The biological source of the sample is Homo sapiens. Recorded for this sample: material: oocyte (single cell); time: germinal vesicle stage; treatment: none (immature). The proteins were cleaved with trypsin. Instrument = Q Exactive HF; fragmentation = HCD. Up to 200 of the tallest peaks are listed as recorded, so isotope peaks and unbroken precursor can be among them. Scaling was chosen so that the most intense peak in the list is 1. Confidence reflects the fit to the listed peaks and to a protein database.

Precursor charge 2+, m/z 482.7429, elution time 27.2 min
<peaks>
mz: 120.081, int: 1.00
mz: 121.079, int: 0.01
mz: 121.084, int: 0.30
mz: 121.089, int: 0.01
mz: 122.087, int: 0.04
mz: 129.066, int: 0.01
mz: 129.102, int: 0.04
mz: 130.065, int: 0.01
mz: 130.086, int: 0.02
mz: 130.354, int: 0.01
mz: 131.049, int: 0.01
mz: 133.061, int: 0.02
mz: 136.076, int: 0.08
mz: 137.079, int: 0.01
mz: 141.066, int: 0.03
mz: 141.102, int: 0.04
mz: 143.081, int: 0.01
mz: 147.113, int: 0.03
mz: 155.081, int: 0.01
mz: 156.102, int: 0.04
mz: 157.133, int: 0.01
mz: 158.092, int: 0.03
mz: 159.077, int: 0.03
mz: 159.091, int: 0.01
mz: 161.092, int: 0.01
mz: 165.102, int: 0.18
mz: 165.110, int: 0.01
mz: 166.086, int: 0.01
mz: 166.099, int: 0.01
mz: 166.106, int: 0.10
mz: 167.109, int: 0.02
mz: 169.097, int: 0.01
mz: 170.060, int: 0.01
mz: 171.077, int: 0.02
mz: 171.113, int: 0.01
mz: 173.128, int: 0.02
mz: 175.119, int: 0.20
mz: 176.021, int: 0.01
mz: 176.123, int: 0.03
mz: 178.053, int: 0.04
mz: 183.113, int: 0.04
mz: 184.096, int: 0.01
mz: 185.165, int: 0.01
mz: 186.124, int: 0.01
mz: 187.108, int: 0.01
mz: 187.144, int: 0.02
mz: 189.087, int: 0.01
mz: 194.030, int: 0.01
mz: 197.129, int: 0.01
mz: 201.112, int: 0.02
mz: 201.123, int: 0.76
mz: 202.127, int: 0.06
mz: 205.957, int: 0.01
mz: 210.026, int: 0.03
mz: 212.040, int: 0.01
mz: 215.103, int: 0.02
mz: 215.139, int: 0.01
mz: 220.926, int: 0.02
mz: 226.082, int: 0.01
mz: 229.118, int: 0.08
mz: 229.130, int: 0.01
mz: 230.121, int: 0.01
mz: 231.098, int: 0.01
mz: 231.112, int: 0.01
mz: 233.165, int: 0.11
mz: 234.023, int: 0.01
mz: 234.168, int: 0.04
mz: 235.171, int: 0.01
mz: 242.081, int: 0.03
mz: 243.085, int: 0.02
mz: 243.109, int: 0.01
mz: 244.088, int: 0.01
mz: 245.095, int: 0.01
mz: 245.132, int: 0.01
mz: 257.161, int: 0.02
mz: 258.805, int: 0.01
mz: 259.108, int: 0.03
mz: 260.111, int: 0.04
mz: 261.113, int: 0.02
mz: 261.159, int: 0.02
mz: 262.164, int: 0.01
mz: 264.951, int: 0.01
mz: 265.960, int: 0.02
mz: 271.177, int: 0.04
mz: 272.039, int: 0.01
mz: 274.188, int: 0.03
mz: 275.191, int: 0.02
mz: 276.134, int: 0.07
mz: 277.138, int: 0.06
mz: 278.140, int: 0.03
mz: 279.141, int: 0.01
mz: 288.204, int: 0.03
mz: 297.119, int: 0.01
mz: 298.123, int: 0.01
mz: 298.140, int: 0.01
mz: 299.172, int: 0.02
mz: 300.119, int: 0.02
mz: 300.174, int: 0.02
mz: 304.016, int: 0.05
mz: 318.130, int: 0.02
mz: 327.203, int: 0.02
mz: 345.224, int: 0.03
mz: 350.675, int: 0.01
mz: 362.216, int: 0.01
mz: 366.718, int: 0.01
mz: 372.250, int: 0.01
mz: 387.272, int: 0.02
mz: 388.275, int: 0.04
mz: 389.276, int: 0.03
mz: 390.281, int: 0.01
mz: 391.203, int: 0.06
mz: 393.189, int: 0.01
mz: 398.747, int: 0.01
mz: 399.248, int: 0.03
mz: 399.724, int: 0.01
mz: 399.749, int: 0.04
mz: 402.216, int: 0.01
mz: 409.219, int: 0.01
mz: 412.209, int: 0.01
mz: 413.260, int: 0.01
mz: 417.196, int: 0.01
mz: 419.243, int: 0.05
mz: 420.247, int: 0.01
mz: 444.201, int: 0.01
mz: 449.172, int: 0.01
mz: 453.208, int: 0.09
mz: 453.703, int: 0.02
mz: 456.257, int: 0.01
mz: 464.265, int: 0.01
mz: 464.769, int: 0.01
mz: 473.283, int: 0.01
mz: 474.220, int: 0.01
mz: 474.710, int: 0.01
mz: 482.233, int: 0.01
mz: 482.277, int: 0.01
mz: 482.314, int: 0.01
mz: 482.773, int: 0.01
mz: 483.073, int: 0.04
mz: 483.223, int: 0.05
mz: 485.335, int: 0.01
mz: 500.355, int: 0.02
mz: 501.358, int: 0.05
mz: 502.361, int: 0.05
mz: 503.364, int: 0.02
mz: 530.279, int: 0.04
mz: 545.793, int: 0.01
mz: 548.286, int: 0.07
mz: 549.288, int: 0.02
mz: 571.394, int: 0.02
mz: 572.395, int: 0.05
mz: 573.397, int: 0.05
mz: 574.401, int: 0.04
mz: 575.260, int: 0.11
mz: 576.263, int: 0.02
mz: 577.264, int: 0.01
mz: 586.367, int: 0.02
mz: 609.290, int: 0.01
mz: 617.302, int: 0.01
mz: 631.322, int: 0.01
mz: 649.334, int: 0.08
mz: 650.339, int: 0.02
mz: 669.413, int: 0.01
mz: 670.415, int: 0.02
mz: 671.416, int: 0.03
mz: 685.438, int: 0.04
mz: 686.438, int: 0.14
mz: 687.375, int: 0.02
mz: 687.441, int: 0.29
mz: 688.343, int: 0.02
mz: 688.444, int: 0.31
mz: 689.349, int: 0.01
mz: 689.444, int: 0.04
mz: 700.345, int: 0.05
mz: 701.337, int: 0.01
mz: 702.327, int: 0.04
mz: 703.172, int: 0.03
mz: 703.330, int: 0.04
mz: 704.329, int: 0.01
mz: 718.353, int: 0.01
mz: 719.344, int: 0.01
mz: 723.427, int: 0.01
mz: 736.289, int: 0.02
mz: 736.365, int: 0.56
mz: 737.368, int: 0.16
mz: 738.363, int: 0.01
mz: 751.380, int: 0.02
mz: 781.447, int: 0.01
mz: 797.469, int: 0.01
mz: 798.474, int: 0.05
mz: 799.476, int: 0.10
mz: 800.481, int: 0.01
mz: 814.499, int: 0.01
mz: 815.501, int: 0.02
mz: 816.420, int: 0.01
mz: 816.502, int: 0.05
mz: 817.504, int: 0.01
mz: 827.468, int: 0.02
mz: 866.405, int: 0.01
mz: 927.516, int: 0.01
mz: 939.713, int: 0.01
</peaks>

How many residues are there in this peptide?
It contains 8 residues.

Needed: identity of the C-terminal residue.
R, that is, arginine.

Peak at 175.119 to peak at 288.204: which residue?
The difference is 113.085, which corresponds to leucine or isoleucine (L/I), residue mass 113.084.

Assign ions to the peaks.
m/z 175.119: y1 +R
m/z 288.204: y2 +I
m/z 419.243: y3 +M
m/z 548.286: y4 +E
m/z 649.334: y5 +T
m/z 736.365: y6 +S
m/z 229.118: b2 +DI
m/z 417.196: b4 +ST
m/z 158.092: y1-NH3
m/z 271.177: y2-NH3
m/z 402.216: y3-NH3
m/z 530.279: y4-H2O
m/z 631.322: y5-H2O
m/z 718.353: y6-H2O
m/z 719.344: y6-NH3
m/z 298.140: b3-H2O
m/z 201.123: a2
m/z 300.119: STE-H2O internal
m/z 318.130: STE internal
m/z 449.172: STEM internal
m/z 176.123: y1 isotope
m/z 202.127: a2 isotope
m/z 230.121: b2 isotope
m/z 420.247: y3 isotope
m/z 549.288: y4 isotope
m/z 650.339: y5 isotope
m/z 737.368: y6 isotope

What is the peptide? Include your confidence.
DISTEMIR (99%)

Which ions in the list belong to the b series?
b2 and b4.

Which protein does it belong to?
Disks large-associated protein 5 (DLGAP5, Q15398), residues 13 to 20.

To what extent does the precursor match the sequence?
Computed m/z 482.7420, giving +1.8 ppm error.

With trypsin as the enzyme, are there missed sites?
Missed sites: 0.